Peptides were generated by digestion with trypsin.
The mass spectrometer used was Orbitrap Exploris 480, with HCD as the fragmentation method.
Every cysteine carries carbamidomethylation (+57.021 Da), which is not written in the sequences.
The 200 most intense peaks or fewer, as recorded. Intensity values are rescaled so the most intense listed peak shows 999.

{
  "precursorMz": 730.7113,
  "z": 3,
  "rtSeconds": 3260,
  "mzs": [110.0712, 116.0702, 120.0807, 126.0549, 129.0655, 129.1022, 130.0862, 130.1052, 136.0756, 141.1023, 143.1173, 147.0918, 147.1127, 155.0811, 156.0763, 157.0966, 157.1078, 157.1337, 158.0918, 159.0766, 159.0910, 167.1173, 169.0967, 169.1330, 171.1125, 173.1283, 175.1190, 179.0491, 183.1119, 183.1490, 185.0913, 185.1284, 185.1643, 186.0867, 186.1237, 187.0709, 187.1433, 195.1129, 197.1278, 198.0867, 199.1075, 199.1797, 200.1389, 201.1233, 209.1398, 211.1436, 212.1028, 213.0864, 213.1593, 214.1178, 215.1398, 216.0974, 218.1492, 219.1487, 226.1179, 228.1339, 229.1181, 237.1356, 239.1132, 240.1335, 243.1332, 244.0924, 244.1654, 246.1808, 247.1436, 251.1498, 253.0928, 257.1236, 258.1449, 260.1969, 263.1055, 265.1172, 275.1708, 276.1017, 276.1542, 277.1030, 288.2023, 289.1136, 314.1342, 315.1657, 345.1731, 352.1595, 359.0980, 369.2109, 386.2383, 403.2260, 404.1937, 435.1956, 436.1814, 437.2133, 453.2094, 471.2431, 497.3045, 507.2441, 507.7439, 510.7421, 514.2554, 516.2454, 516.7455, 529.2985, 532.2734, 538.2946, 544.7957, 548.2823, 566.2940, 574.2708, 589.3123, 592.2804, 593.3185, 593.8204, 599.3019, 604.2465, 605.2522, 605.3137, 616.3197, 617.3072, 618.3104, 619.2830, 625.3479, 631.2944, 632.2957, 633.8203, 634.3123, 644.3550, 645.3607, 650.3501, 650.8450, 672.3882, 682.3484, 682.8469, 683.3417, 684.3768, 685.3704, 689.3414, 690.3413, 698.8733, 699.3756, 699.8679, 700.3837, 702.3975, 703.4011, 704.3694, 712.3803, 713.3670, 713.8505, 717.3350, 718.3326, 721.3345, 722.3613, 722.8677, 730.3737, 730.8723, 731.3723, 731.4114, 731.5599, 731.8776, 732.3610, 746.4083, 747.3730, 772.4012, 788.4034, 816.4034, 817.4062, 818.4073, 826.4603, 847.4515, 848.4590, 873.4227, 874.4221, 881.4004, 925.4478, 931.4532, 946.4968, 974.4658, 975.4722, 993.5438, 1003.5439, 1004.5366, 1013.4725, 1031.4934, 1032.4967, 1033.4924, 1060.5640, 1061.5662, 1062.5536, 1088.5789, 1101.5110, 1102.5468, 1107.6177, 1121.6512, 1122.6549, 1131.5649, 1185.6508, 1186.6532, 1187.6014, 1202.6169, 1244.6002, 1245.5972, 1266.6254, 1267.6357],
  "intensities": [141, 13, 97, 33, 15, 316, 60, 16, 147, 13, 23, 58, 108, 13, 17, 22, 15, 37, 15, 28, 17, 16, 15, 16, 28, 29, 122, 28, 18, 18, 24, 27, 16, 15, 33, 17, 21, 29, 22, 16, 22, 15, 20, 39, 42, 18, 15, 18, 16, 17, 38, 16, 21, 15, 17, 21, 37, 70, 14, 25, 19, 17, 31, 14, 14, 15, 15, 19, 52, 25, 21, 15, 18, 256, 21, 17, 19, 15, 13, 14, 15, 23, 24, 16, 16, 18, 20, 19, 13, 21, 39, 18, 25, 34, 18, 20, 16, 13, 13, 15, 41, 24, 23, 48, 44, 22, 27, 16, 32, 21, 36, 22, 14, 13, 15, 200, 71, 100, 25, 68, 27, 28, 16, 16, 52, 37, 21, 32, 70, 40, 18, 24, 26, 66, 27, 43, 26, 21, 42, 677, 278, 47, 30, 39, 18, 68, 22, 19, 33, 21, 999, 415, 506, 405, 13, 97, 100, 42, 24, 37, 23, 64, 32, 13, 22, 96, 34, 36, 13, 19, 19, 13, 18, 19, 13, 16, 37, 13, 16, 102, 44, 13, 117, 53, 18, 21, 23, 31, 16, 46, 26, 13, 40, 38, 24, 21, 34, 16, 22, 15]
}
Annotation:
147.1127  y_1
275.1708  y_2
403.2260  y_3
532.2734  y_4
645.3607  y_5
746.4083  y_6
847.4515  y_7
1003.5439  y_9
1060.5640  y_10
604.2465  b_5
717.3350  b_6
816.4034  b_7
873.4227  b_8
437.2133  b_8++
974.4658  b_9
1031.4934  b_10
516.2454  b_10++
1244.6002  b_13
129.1022  y_1-H2O
130.0862  y_1-NH3
258.1449  y_2-NH3
514.2554  y_4-H2O
650.3501  y_13-H2O++
1013.4725  b_10-H2O
507.2441  b_10-H2O++
713.8505  b_15-H2O++
689.3414  a_6
788.4034  a_7
130.1052  y_1-H2O 13C
507.7439  b_10-H2O++ 13C
516.7455  b_10++ 13C
605.2522  b_5 13C
690.3413  a_6 13C
718.3326  b_6 13C
817.4062  b_7 13C
818.4073  b_7 13C2
848.4590  y_7 13C
874.4221  b_8 13C
975.4722  b_9 13C
1032.4967  b_10 13C
1033.4924  b_10 13C2
1061.5662  y_10 13C
1245.5972  b_13 13C
Suggested sequence: ERASCIVGTGVGGVTTLEQQK
Assignment confidence: almost certain, 99%
Elemental formula: C90H156N28O33S; Monoisotopic mass: 2189.1110 Da; Mass error: +0.5 ppm; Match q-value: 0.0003